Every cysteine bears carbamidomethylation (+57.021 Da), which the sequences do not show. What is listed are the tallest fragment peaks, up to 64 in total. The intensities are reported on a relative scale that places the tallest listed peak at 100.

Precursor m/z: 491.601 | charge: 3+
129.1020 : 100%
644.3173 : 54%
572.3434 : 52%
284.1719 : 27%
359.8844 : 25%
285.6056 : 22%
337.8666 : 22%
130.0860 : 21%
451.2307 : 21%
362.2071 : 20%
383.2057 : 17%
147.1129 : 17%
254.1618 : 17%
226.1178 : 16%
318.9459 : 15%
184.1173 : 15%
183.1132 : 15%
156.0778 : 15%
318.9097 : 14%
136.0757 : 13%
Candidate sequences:
- RPEFNKEPISQK: firm
Modifications: none
Intensity explained: 61%
Bond coverage: 6 of 11
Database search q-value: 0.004
Protein: Probable protein phosphatase 2C 42 (PP2C42, Q0V7V2)
Protein's organism: Arabidopsis thaliana
Stretches of unproven order: R1-P2, F4-N5, K6-E7, P8-I9, S10-Q11
Fragment assignments: {"y1-H2O": 129.1020, "y1-NH3": 130.0860, "y1": 147.1129, "b2": 254.1618, "y3": 362.2071, "b3": 383.2057, "b7(2+)": 451.2307, "y5": 572.3434, "b5": 644.3173}

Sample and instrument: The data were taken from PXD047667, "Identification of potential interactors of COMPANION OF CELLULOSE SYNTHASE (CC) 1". The sample material stems from Arabidopsis thaliana. 10-day liquid-grown seedlings; microsomal fraction, GFP-Trap agarose immunoprecipitation, on-bead trypsin digestion, C18 desalting; LC-MS/MS on Q Exactive HF. The sample: material: seedlings; time: 10 days growth; medium: liquid half-strength Murashige and Skoog with 1% sucrose; extract: microsomal fraction, anti-GFP immunoprecipitation. Digestion: trypsin. Fragmentation was carried out by HCD, with Q Exactive HF as the instrument.